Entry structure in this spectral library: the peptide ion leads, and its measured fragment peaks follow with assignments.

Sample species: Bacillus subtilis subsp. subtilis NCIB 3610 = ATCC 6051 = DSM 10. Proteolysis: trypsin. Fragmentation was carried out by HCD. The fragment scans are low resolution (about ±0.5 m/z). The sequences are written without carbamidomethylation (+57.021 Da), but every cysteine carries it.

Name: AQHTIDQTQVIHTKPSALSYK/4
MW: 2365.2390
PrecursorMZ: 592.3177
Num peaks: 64
223.09 38
230.17 31
233.07 38
235.07 28
239.17 38
251.14 34
261.06 28
262.27 24
269.06 88
276.07 24 b5(2+)
294.17 100
310.13 31 y2
337.19 23 b3
342.38 22
354.16 59
382.14 53
383.56 52
387.04 38
397.29 37 y3
411.25 34
436.54 29
438.07 29 b4
439.34 28
446.15 25
457.12 20
462.13 26
464.10 28
467.17 26
479.19 24
481.28 20
510.32 29 y4
533.21 20 b5-18
534.22 25 b5-17
541.03 25
544.16 25
551.15 25 b5
557.22 24
557.97 36
561.99 28 b10(2+)
566.30 38 y10(2+)
567.11 48 b15(3+)
570.34 24
574.27 30
575.18 26
579.90 26
583.80 81
618.23 31 b11(2+)
623.07 55 y11(2+)
661.18 26
666.19 26 b6
672.39 34 y12(2+)
704.24 61
723.27 22 y19(3+)
727.72 34
765.32 43 y7
766.25 35
787.30 27 y14(2+)
794.38 21 b7
803.31 58
824.36 27
891.37 59
924.33 22
994.53 24 y9
1087.51 29
How sure: 0.99

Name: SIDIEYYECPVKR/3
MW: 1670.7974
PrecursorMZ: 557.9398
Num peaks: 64
201.06 100 b2
202.06 12
215.10 17
217.05 9
229.15 46
243.12 15
244.09 12
247.10 9
252.15 10
265.09 23
270.10 10
284.13 10
286.09 9 y2-17
293.20 16
298.13 17 b3-18
299.14 24
303.24 11 y2
316.16 34 b3
327.19 11
330.16 11 y5(2+)
341.17 13
342.51 10
358.08 49
359.02 13
369.19 18
384.08 9
395.10 9
401.19 10 a4
413.39 8
417.22 9
457.09 10
465.53 12
476.23 27 y7(2+)
483.56 8
486.22 9
499.24 36 y4
500.19 11 y4 M+1
516.20 13
521.18 11
530.22 10 a5
540.09 18
541.24 22
548.63 10
549.41 10
613.51 29
622.19 31 y9(2+)
622.90 23
629.24 22
630.27 11
659.31 49 y5
660.23 16 y5 M+1
678.69 12 y10(2+)
679.35 9
728.32 14
736.07 26
736.73 44 y11(2+)
788.32 51 y6
789.40 15 y6 M+1
799.31 16
951.40 56 y7
952.56 26 y7 M+1
984.48 14
1114.55 37 y8
1115.68 18 y8 M+1
How sure: 0.99

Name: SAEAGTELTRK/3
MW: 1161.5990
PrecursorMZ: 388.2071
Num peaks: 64
201.10 40
212.05 9
213.07 10
218.20 40
229.23 9
230.19 7
231.17 7
241.14 6
242.13 10
246.13 8
258.18 11
259.22 8
270.13 12 b3-18
272.12 6
276.18 13
286.13 8 y2-17
288.14 14 b3
303.26 13 y2
313.17 9
314.76 29 b7-18(2+) or y5-18(2+)
323.24 23
323.99 13 y5(2+) or b7(2+)
329.11 7
341.15 24 b4-18
353.15 14
357.00 6
358.97 10 b4
365.38 19
370.08 8
371.11 19
374.46 33 y6(2+)
379.80 8
385.42 6
393.89 31
402.83 67 y7(2+)
404.24 56 y3
405.28 9 y3 M+1
420.46 8
429.43 28
438.36 80 y8(2+)
452.13 11
484.95 34
493.98 100
499.23 8 y4-18 or b6-18
500.18 12
502.87 45 y9(2+)
517.29 82 y4
518.27 29 y4 M+1
538.54 17 y10(2+)
547.13 27
628.29 14
629.28 9
646.30 63 y5 or b7
647.37 20
658.34 6
676.24 25
677.19 8
747.32 26 y6
748.42 8 y6 M+1
804.32 52 y7
805.40 22 y7 M+1
858.35 6 y8-17
875.39 16 y8
876.37 13
How sure: 0.99

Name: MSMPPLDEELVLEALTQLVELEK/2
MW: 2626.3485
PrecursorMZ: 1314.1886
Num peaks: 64
201.01 3 b2-18
308.15 5
314.07 3
316.34 3
332.35 2
343.98 2
350.26 3
352.99 2
389.17 2 y3
411.98 2
423.19 14
424.46 3
447.08 3 b4
500.26 3 y4-18
518.15 7 y4
519.36 4
543.62 2
552.14 7
554.21 3
554.89 3
568.76 4
617.29 6 y5
632.61 3
657.18 4 b6
658.30 2 b6 M+1
663.02 2
681.20 9
702.31 3
730.29 4 y6
731.11 3
766.31 3
771.58 6
794.42 5
795.26 2
796.39 3
845.76 2
858.16 3
861.21 2
881.24 2
886.33 3
893.16 3
894.27 5
936.56 3
959.39 4 y8
960.30 4
1006.88 2
1012.17 2
1013.43 2
1024.67 4
1030.15 3
1072.66 3 y9
1094.37 2
1112.43 3
1126.34 3
1127.24 3
1131.24 4
1135.45 3
1139.49 13 y20(2+)
1140.31 100
1143.11 2
1143.73 7 y10
1144.53 11
1148.06 2
1191.80 3
How sure: 0.99